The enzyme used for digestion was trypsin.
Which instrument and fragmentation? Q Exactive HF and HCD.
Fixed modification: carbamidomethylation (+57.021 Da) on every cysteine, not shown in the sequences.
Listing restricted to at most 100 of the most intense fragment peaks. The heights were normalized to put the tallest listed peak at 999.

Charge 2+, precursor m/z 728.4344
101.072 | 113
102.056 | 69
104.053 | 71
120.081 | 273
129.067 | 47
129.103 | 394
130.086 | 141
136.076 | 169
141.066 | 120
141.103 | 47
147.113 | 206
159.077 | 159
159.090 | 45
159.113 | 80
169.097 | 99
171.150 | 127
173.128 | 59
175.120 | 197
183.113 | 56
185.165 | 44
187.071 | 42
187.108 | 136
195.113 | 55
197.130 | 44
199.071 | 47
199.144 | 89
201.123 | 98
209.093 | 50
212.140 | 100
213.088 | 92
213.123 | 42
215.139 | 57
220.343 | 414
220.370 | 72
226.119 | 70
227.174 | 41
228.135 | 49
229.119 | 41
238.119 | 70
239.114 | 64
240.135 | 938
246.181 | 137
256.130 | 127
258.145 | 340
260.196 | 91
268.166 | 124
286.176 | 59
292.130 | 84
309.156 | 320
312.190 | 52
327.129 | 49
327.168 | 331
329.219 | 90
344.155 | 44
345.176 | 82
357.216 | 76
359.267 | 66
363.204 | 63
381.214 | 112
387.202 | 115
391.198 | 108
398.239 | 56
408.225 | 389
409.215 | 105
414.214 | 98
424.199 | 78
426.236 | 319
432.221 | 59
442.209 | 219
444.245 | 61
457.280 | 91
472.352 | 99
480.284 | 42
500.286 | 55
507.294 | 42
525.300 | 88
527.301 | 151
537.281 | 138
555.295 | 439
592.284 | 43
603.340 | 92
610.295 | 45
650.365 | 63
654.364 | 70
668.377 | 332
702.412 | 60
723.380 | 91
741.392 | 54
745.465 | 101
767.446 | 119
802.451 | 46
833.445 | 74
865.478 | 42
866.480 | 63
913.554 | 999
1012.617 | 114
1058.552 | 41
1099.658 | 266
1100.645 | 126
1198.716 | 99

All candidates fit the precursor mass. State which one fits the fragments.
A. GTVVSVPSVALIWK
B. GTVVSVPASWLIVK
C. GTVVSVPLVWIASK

B
Per candidate, the matched b and y ions number 10 for A, 14 for B and 10 for C.

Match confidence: almost certain
Fragment ions:
147.113: y1
246.181: y2
359.267: y3
472.352: y4
745.465: y6
913.554: y8
457.280: y8^2
1012.617: y9
1099.658: y10
1198.716: y11
159.077: b2
258.145: b3
357.216: b4
444.245: b5
129.103: y1-18
130.086: y1-17
141.066: b2-18
240.135: b3-18
426.236: b5-18
525.300: b6-18
329.219: a4
238.119: internal-PAS-18
256.130: internal-PAS
268.166: internal-VPA
286.176: internal-VVS
387.202: internal-SWL
442.209: internal-PASW
500.286: internal-SWLI
555.295: internal-PASWL
668.377: internal-PASWLI
159.090: imm(W)